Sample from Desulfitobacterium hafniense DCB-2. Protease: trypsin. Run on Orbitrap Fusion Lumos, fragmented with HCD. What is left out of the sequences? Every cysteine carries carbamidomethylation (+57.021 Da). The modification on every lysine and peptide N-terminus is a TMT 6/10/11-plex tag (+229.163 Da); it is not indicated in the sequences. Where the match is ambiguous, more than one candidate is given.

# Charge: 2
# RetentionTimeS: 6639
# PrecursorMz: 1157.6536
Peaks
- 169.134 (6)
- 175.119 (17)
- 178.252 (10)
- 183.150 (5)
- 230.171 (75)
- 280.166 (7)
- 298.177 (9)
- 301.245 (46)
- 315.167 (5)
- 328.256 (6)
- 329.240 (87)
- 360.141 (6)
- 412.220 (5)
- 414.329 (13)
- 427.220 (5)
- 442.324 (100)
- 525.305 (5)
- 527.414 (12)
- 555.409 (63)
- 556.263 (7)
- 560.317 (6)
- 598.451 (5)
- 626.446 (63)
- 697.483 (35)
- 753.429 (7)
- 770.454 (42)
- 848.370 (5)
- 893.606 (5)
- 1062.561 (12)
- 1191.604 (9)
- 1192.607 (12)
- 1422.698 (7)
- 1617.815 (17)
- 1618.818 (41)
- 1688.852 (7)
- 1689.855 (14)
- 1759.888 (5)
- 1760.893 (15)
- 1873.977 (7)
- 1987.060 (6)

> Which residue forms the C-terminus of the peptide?
Residue: arginine (R).

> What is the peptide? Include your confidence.
VLIAAPVTEEYEPISNLAR, probability 0.99

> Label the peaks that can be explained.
[(442.324, "b2"), (329.240, "b1"), (230.171, "cleaved tag"), (555.409, "b3"), (626.446, "b4"), (301.245, "a1"), (770.454, "y7"), (697.483, "b5"), (1617.815, "y14"), (175.119, "y1"), (414.329, "a2"), (527.414, "a3"), (1062.561, "y9"), (1192.607, "y10 M+1"), (1191.604, "y10"), (298.177, "internal PVT"), (280.166, "internal PVT-H2O"), (556.263, "internal PVTEE"), (753.429, "y7-NH3"), (1688.852, "y15"), (560.317, "y5"), (360.141, "internal TEE"), (412.220, "internal PISN"), (1759.888, "y16"), (525.305, "internal PISNL"), (427.220, "internal PVTE"), (598.451, "a4"), (893.606, "b7"), (315.167, "internal ISN")]

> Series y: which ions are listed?
y1, y5, y7, y9, y10, y14, y15 and y16.

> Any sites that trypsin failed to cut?
Zero missed sites.

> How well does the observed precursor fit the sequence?
+6.2 ppm, based on a calculated m/z of 1157.6464.